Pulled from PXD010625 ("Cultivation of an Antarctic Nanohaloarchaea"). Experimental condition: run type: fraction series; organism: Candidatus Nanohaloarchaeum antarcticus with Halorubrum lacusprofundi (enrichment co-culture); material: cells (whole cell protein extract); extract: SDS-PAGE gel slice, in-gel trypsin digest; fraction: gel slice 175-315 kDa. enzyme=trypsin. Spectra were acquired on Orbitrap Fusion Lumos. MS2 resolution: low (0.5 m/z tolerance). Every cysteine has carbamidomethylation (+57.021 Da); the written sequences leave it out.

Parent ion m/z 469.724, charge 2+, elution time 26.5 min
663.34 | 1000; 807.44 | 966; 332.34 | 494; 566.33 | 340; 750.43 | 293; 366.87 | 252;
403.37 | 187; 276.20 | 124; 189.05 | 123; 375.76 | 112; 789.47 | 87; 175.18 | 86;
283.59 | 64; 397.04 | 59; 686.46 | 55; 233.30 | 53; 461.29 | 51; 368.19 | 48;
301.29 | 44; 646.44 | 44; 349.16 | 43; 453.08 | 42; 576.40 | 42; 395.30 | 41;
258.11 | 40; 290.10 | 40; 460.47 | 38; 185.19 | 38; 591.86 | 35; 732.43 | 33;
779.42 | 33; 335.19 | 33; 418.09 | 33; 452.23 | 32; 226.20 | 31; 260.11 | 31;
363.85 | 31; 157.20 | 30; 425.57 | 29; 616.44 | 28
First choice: MGSPYLDR (confidence 99%)
Calculated mass: 937.4328 Da | Matched intensity: 82% | Neutral mass: 937.433 Da | Residues the ladder does not order: none
Explained peaks: 157.20 [y1-H2O], 175.18 [y1], 189.05 [b2], 258.11 [b3-H2O], 276.20 [b3], 290.10 [y2], 332.34 [y5²⁺], 366.87 [y6-H2O²⁺], 375.76 [y6²⁺], 403.37 [y3], 566.33 [y4], 646.44 [y5-NH3], 663.34 [y5], 732.43 [y6-H2O], 750.43 [y6], 789.47 [y7-H2O], 807.44 [y7]